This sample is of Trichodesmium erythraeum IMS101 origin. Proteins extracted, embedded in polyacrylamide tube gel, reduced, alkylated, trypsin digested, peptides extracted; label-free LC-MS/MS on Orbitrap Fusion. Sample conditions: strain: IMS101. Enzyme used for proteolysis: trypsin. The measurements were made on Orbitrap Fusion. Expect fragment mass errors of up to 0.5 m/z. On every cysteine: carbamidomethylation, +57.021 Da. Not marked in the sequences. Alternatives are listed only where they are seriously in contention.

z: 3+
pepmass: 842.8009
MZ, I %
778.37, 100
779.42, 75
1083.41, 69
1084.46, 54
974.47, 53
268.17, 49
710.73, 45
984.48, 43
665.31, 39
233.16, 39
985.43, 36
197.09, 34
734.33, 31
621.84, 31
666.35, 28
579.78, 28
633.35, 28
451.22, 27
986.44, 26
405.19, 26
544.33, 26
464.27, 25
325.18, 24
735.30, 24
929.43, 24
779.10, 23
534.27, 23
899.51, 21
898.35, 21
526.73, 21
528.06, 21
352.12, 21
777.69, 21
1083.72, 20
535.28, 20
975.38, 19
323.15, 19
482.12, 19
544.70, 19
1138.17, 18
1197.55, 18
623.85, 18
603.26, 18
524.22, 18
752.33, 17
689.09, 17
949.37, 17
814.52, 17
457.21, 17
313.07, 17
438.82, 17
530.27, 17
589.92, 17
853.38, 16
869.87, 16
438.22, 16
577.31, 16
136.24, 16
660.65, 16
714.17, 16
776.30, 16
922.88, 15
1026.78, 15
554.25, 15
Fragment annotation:
233.16	a_2
524.22	a_4
534.27	y_5
589.92	y_11-H2O++
633.35	y_6
665.31	b_5
734.33	y_7
778.37	b_6
974.47	b_8
975.38	b_8 13C
984.48	y_9
1083.41	y_10
Putative IDs:
  M[Oxidation]LQYIIPVIATAIVSYTVNSSVK, 0.90
Modified residues: oxidation on M1
Molecular formula: C116H192N26O34S
Monoisotopic mass: 2525.3815 Da
Precursor error: -0.2 ppm
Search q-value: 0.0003
Neutral mass: 2525.381 Da